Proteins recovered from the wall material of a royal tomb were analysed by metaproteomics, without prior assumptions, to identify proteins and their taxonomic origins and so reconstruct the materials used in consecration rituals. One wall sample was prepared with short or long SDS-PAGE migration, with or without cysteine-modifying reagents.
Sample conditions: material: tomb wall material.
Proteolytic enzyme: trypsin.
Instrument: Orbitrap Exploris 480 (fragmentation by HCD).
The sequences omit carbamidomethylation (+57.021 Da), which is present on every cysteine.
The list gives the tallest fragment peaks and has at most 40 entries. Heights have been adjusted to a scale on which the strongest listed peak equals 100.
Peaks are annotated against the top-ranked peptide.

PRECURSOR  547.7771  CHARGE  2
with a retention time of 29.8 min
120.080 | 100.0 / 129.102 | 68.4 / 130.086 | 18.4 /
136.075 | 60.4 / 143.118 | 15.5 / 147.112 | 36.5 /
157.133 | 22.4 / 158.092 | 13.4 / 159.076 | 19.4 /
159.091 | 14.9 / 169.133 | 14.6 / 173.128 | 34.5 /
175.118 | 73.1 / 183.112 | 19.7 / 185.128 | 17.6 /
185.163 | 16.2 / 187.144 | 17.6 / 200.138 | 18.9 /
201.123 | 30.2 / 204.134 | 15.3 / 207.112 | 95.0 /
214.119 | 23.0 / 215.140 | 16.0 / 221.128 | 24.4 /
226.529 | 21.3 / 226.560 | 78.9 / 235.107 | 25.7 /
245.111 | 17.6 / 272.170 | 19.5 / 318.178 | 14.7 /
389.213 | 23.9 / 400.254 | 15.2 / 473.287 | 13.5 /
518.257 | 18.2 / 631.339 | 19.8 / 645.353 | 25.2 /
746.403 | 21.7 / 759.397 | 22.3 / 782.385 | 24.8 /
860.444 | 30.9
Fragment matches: 120.080 (imm(F)), 207.112 (a2), 129.102 (y1-H2O), 147.112 (y1), 860.444 (y10), 235.107 (b2), 389.213 (y5), 759.397 (y9), 631.339 (y7), 130.086 (y1-NH3), 518.257 (y6), 204.134 (y2), 318.178 (y4)
Shortlist:
#1 SFTGAIEAGGGK 99%
PTMs: none
Molecular formula: C47H75N13O17
Calculated mass: 1093.5404 Da
Share of listed intensity explained: 41%
Bonds covered: 8 of 11
Residues the ladder does not order: S1-F2, G4-A5